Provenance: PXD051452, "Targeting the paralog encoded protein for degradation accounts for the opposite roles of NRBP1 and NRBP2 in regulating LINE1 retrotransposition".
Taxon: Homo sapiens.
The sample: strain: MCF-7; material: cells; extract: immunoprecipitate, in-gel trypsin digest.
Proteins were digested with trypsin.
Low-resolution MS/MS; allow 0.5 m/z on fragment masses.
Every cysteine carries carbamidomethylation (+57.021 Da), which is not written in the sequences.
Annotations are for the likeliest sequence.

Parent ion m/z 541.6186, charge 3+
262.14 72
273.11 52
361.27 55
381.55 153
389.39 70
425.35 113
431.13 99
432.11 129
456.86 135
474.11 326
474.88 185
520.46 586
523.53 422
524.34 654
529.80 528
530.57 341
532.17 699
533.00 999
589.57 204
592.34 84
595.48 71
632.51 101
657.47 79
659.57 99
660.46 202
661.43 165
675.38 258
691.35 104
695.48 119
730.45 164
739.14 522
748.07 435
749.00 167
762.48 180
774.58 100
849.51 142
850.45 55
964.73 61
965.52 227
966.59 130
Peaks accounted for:
- 262.14: y2+ +DK
- 675.38: y6+
- 762.48: y7+ +S
- 849.51: y8+ +S
- 425.35: y8++
- 691.35: y13++
- 748.07: y14++ +L
- 389.39: b3+ +KLM(ox)
- 660.46: b6+ +SLA
- 774.58: b7+ +N
- 431.13: b8++ +S
- 739.14: b14++
- 657.47: y6-H2O+
- 850.45: y8+ iso1
Assignment: KLM(ox)SLANSSEGKVDK - high
Mods: oxidation on M3
Monoisotopic mass: 1621.8345 Da
Precursor error: -0.3 ppm
Share of listed intensity explained: 26%
Bonds covered: 9 of 14
Order not fixed by the main ion series: S4-A6, E10-V13